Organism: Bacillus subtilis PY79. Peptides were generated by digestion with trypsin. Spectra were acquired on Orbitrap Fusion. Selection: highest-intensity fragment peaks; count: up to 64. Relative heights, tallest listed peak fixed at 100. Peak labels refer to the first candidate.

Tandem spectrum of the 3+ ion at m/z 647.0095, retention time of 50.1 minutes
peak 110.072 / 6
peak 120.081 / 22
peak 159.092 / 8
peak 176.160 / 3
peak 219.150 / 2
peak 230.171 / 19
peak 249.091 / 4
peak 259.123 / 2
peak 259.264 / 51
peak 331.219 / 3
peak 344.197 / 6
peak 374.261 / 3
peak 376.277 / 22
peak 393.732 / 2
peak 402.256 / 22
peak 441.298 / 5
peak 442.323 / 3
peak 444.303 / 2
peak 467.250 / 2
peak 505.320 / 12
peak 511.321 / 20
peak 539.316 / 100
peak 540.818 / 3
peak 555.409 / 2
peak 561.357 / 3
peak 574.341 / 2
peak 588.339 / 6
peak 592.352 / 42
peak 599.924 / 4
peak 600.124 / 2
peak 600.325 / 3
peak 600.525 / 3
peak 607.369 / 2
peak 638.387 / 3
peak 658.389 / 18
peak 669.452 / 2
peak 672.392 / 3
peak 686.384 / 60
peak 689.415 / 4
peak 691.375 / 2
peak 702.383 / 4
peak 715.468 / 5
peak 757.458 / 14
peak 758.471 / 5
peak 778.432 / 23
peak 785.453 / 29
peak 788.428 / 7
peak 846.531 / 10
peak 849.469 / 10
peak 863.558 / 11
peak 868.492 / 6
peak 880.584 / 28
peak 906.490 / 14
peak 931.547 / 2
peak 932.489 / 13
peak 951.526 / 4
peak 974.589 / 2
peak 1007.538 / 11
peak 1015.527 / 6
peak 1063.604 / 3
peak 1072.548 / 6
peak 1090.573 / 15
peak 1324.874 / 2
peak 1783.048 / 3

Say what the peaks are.
376.277: y(1)
505.320: y(2)
592.352: y(3)
778.432: y(4)
849.469: y(5)
906.490: y(6)
1007.538: y(7)
331.219: b(1)
402.256: b(2)
539.316: b(3)
686.384: b(4)
785.453: b(5)
932.489: b(6)
574.341: y(3)-H2O
1090.573: y(8)-CH4SO
868.492: b(6)-CH4SO
1015.527: b(7)-H2O
1072.548: b(8)-H2O
374.261: a(2)
511.321: a(3)
658.389: a(4)
757.458: a(5)
249.091: int M[Oxidation]T
110.072: imm(H)
120.081: imm(F)
159.092: imm(W)
230.171: intact tag

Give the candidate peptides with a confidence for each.
[TMT6plex]-TAHFVM[Oxidation]TGAWSEK[TMT6plex]
Probability: 0.99